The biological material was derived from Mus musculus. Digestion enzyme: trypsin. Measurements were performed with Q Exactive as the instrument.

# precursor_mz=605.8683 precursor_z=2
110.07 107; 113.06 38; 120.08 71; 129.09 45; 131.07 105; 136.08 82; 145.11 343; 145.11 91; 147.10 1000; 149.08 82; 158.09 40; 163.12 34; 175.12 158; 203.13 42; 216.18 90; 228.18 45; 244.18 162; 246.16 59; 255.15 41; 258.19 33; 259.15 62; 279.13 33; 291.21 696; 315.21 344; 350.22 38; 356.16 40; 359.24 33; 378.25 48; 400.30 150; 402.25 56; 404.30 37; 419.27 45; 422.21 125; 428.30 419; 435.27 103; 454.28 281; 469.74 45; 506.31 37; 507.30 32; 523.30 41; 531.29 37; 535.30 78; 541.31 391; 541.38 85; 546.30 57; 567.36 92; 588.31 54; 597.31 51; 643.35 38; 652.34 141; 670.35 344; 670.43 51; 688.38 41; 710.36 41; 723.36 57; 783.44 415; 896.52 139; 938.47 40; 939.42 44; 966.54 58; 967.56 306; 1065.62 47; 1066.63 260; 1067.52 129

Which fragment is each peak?
291.21 [y1+ +K(+144.10)], 454.28 [y2+ +Y], 541.31 [y3+ +S], 670.35 [y4+ +E], 783.44 [y5+ +I], 896.52 [y6+ +I], 967.56 [y7+ +A], 244.18 [b1+ +(+144.10)-V], 315.21 [b2+ +A], 428.30 [b3+ +I], 541.38 [b4+ +I], 670.43 [b5+ +E], 523.30 [y3-H2O+], 652.34 [y4-H2O+], 216.18 [a1+], 400.30 [a3+], 136.08 [immonium Y], 145.11 [whole tag]

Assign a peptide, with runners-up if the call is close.
  (+144.10)-VAIIESYK(+144.10) - near certain